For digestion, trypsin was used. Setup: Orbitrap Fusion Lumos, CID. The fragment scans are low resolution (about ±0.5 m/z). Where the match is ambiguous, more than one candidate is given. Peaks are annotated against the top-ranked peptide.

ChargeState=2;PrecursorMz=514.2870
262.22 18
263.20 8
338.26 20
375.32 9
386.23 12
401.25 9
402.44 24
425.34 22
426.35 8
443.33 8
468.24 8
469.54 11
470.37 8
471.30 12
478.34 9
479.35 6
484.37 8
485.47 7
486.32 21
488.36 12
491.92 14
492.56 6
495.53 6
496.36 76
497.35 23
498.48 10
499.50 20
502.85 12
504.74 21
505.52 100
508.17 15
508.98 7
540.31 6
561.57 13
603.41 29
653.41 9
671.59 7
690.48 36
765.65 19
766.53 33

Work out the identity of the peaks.
262.22 = y2, 375.32 = y3, 488.36 = y4, 603.41 = y5, 690.48 = y6, 402.44 = y7(2+), 338.26 = b3, 425.34 = b4, 540.31 = b5, 653.41 = b6, 766.53 = b7, 505.52 = precursor-18(2+), 426.35 = b4 13C

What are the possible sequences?
(pyro)-QLLSDLIDK - confident

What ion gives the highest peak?
m/z: 505.52 | Ion: precursor-18(2+) | Description: the whole peptide after loss of water

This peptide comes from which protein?
Plexin-A2 (Plxna2, P70207), residues 1407 to 1415.

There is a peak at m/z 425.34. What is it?
The annotation at m/z 425.34 is b4, which stands for the first 4 residues (QLLS), charge 1+.